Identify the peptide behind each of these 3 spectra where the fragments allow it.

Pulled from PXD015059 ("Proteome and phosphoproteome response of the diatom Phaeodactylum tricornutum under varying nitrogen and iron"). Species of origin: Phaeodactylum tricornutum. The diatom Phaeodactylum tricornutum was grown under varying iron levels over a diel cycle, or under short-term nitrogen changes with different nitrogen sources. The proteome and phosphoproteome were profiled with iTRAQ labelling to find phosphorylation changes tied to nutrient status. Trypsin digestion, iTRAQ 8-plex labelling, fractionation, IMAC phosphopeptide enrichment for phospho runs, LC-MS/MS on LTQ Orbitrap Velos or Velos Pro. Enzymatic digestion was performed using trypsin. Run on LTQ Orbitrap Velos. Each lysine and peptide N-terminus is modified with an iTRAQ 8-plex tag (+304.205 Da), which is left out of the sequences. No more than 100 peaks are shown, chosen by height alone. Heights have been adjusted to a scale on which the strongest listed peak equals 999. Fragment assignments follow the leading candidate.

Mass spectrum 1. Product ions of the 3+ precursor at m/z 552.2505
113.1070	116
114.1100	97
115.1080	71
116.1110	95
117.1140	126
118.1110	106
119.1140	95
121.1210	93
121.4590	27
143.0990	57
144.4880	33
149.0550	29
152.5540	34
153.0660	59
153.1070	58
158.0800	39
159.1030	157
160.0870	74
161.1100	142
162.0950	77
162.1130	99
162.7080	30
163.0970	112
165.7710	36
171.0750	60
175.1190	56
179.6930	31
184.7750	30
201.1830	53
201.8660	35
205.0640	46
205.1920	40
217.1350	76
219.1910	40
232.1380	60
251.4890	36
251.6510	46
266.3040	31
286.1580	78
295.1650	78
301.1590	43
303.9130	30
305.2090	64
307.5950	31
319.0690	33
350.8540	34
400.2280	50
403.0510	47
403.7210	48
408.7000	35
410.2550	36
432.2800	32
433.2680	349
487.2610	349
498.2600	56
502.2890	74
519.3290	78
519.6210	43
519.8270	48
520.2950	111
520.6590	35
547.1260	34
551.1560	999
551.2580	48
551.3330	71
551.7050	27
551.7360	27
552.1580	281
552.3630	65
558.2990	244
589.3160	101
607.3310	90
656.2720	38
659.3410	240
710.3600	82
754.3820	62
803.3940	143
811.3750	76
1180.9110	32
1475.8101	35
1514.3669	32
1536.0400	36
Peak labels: b1 at 433.2680; y5-H3PO4 at 487.2610; y6-H3PO4 at 558.2990; y7-H3PO4 at 659.3410; y9-H3PO4 at 803.3940; reporter at 117.1140; reporter at 113.1070; b2 at 520.2950; reporter at 118.1110; b3-H2O at 589.3160; reporter at 114.1100; reporter at 119.1140; reporter at 116.1110; reporter at 121.1210; b3 at 607.3310; b5 at 811.3750; b2-H2O at 502.2890; reporter at 115.1080; whole tag at 305.2090; b4 at 754.3820; y2 at 232.1380; y1 at 175.1190; y4-H3PO4 at 400.2280; internal M[Oxidation]G at 205.0640; y3-H3PO4 at 301.1590; y6 at 656.2720
Leading candidate: QSSM[Oxidation]GSTASVS[Phospho]GR
Est. probability: 99%
Alternative assignments: n/a
Elemental formula: C54[13C]7H108N20[15N]O28PS; Protein match: Uncharacterized protein (PHATRDRAFT_38174, B7G553); Precursor neutral mass: 1653.730 Da; Residues the ladder does not order: S6-T7, A8-S11

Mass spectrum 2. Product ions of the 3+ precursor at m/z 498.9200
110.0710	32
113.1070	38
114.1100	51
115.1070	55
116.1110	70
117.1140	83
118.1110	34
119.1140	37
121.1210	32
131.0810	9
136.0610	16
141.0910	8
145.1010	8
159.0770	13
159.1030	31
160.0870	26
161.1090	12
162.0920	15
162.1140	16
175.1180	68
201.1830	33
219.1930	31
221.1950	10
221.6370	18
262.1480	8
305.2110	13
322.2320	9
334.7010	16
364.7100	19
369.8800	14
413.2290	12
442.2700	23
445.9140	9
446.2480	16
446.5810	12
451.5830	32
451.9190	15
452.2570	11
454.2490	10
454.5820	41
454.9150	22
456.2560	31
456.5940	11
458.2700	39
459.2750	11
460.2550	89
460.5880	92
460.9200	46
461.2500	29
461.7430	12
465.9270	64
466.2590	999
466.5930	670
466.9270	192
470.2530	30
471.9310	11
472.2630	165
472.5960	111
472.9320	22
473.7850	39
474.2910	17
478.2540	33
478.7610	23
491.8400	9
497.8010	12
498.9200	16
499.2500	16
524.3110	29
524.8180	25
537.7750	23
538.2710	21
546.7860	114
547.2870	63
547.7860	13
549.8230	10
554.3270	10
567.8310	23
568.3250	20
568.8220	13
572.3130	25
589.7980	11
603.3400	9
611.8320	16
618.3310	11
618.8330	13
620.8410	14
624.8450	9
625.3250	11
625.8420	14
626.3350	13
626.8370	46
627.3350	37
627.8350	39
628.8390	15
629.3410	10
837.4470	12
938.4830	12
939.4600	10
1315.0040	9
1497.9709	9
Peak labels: precursor-H3PO4+++ at 466.2590; precursor-H3PO4+++ M+1 at 466.5930; precursor-H3PO4+++ M+2 at 466.9270; reporter at 117.1140; reporter at 116.1110; y1 at 175.1180; reporter at 115.1070; reporter at 114.1100; y4 at 458.2700; reporter at 113.1070; reporter at 119.1140; reporter at 118.1110; y9-H3PO4++ at 478.2540; reporter at 121.1210; immonium H at 110.0710; b6-H3PO4++ at 470.2530; y5 at 572.3130; b1 at 442.2700; y6++ at 364.7100; b1++ at 221.6370; precursor+++ at 498.9200; precursor+++ M+1 at 499.2500; b9-H3PO4++ at 611.8320; internal TG at 159.0770; whole tag at 305.2110; b5-H3PO4++ at 413.2290; y4 M+1 at 459.2750; internal TG-CO at 131.0810; y2 at 262.1480
Leading candidate: HTGS[Phospho]RNPVSR
Est. probability: 50%
Alternative assignments: HT[Phospho]GSRNPVSR - 45%
Protein match: Peptidyl-prolyl cis-trans isomerase (PHATRDRAFT_28730, B7G3B3); Precursor neutral mass: 1493.738 Da

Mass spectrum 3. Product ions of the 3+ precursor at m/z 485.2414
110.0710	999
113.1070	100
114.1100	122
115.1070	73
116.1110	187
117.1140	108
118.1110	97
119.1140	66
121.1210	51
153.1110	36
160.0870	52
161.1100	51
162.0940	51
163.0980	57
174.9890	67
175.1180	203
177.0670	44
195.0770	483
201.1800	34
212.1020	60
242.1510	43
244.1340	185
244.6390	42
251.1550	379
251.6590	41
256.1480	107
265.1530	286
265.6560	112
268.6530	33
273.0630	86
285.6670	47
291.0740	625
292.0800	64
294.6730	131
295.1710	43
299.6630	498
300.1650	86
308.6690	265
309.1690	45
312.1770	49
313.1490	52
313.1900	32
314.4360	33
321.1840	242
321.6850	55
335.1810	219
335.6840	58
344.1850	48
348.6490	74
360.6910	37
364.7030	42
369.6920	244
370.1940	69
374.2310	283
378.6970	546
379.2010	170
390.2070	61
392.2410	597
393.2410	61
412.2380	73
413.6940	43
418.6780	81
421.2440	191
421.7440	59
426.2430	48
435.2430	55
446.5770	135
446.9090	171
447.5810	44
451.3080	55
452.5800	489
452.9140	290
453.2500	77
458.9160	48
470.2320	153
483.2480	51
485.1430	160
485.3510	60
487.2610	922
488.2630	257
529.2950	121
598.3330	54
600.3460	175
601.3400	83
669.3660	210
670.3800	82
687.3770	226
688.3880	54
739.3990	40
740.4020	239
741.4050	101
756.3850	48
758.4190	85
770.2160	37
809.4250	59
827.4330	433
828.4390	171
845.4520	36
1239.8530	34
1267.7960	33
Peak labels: immonium H at 110.0710; y4 at 487.2610; b1 at 392.2410; b5-H3PO4++ at 378.6970; b3-H2O++ at 299.6630; precursor-H3PO4+++ at 452.5800; y8-H3PO4 at 827.4330; precursor-H3PO4+++ M+1 at 452.9140; b2++ at 265.1530; b3++ at 308.6690; y4 M+1 at 488.2630; y7-H3PO4 at 740.4020; b4 at 687.3770; b4-H2O++ at 335.1810; b4-H2O at 669.3660; y1 at 175.1180; reporter at 116.1110; y4++ at 244.1340; y5 at 600.3460; y8-H3PO4 M+1 at 828.4390; b5-H3PO4++ M+1 at 379.2010; y4-NH3 at 470.2320; reporter at 114.1100; b2 at 529.2950; b2++ M+1 at 265.6560; reporter at 117.1140; b2-H2O++ at 256.1480; y7-H3PO4 M+1 at 741.4050; reporter at 113.1070; reporter at 118.1110; b3-H2O++ M+1 at 300.1650; b5-H2O++ at 418.6780; precursor-H3PO4+++ M+2 at 453.2500; reporter at 115.1070; reporter at 119.1140; b1 M+1 at 393.2410; y3 at 390.2070; internal PN at 212.1020; b4-H2O++ M+1 at 335.6840; b6-H3PO4++ at 435.2430; b3-H2O at 598.3330; internal PNT at 313.1490; reporter at 121.1210; b5-H3PO4 at 756.3850; b4++ at 344.1850; b3++ M+1 at 309.1690
Leading candidate: SHSAS[Phospho]LPNTR
Est. probability: 55%
Alternative assignments: SHS[Phospho]ASLPNTR - 45%
Protein match: Uncharacterized protein (PHATRDRAFT_44298, B7FTM0); Precursor neutral mass: 1452.702 Da